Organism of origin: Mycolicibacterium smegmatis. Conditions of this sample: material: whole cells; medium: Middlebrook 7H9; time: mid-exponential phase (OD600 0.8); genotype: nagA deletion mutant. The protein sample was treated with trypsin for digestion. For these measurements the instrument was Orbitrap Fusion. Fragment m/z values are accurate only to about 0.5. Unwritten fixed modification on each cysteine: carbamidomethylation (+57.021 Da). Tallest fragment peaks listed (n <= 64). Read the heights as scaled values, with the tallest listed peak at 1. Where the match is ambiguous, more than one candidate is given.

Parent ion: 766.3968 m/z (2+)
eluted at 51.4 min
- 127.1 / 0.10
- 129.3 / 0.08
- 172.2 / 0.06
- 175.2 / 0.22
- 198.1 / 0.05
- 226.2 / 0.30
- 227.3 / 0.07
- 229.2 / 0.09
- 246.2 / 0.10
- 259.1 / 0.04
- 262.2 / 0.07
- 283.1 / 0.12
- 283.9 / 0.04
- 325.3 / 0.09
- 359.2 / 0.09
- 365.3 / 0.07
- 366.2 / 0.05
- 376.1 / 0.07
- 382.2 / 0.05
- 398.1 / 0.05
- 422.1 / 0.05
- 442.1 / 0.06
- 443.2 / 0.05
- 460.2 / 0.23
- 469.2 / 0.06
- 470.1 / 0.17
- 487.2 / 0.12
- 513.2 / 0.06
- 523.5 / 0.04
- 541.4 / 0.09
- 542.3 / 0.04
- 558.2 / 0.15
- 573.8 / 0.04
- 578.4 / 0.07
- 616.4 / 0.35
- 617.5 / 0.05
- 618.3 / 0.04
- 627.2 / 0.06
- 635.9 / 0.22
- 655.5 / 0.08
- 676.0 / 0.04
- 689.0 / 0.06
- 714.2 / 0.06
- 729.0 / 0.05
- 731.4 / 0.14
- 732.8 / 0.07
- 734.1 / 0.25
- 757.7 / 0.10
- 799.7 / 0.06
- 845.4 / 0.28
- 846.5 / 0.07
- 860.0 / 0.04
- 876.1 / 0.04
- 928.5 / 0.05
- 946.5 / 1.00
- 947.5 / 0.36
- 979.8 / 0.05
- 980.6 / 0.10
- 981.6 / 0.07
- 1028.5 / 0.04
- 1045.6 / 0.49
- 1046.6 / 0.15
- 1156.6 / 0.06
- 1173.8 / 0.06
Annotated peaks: 946.5 y9 | 1045.6 y10 | 947.5 y9 iso1 | 616.4 y6 | 845.4 y8 | 460.2 y4 | 175.2 y1 | 635.9 y12++ | 470.1 b5-NH3 | 558.2 a6 | 1046.6 y10 iso1 | 731.4 y7 | 487.2 b5 | 246.2 y2 | 757.7 p-H2O++ | 229.2 y2-NH3 | 359.2 b4 or y3 | 541.4 y5-H2O | 655.5 y13-H2O++ | 262.2 b3 | 846.5 y8 iso1 | 469.2 b5-H2O | 928.5 y9-H2O | 617.5 y6 iso1 | 1028.5 y10-NH3 | 523.5 y10++
Match: FGGPQVTNDGVTIAR (prob. 99%)
Theoretical neutral mass: 1530.7791 Da; Explained intensity: 64%; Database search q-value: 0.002; Organism: Mycolicibacterium smegmatis; Neutral mass: 1530.779 Da; Cleavage: one end was not made by the enzyme; Order not fixed by the main ion series: F1-G3, P4-Q5, G10-V11, T12-I13